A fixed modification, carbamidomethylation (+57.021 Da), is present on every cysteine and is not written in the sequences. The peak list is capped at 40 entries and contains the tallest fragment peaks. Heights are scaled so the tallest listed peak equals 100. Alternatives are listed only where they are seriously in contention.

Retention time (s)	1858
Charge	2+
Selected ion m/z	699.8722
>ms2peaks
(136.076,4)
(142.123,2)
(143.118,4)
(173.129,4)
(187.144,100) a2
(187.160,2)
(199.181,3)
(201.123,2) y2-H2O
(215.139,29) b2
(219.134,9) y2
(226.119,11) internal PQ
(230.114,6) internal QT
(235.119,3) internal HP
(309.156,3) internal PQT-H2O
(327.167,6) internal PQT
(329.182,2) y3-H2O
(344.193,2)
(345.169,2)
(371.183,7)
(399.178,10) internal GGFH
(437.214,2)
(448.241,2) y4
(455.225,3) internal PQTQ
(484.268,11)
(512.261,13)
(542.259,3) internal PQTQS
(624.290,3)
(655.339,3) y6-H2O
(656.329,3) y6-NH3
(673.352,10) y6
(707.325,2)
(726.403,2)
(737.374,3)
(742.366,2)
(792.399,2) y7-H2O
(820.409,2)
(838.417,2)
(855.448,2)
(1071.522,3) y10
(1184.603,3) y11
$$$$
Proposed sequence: TLLGGFHPQTQSL (90%)
PTMs: none
Formula: C63H99N17O19
Calculated mass: 1397.7303 Da
Intensity explained: 74%
Cleavages seen: 5 of 12
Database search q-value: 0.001
Stretches of unproven order: T1-L2, G4-H7, P8-Q9, T10-Q11, S12-L13

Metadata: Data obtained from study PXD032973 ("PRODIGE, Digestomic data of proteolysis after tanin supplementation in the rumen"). The sample derives from Medicago x varia. These are peptides measured without any protease digest.